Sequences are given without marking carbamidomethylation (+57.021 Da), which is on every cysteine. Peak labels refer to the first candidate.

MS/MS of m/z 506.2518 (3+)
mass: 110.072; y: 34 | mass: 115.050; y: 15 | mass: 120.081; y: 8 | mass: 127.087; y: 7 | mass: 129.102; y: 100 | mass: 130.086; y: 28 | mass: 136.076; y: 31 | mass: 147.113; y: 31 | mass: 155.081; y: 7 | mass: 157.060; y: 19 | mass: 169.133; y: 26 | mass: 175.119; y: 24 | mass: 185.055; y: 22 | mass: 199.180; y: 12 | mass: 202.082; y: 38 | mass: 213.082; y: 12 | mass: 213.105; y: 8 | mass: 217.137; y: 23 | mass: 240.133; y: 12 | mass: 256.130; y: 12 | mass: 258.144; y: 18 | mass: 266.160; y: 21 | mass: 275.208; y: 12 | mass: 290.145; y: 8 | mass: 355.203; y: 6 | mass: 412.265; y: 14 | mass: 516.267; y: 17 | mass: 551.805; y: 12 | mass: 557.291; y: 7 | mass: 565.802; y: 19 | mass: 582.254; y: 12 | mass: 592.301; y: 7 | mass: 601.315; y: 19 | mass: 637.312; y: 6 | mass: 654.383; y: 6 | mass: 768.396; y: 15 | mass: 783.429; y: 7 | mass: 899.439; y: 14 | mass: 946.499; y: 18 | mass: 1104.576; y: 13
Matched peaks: 147.113 = y1 +K, 275.208 = y2 +K, 412.265 = y3 +H, 654.383 = y5 +EL, 783.429 = y6 +E, 946.499 = y7 +Y, 1104.576 = y9 +GT, 601.315 = y10²⁺ +P, 202.082 = b2 +SN, 129.102 = y1-H2O, 130.086 = y1-NH3, 592.301 = y10-H2O²⁺, 185.055 = b2-NH3, 256.130 = internal PGT, 110.072 = imm H, 136.076 = imm Y
Likeliest peptide: SNNPGTYEELHKK (prob. 99%)
Formula: C65H101N19O23
Calculated mass: 1515.7318 Da
Error: +1.2 ppm
Explained intensity: 55%
Protein: Uncharacterized protein (DPMN_079866, A0A9D4BIQ5)
Position in protein: 60-72
Organism: Dreissena polymorpha
Precursor neutral mass: 1515.734 Da
Stretches of unproven order: S1-N2, G5-T6, E9-L10

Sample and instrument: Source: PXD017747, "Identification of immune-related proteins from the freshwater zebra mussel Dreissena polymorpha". The sample was obtained from Dreissena polymorpha. Cleaved with trypsin. Spectra from Q Exactive HF.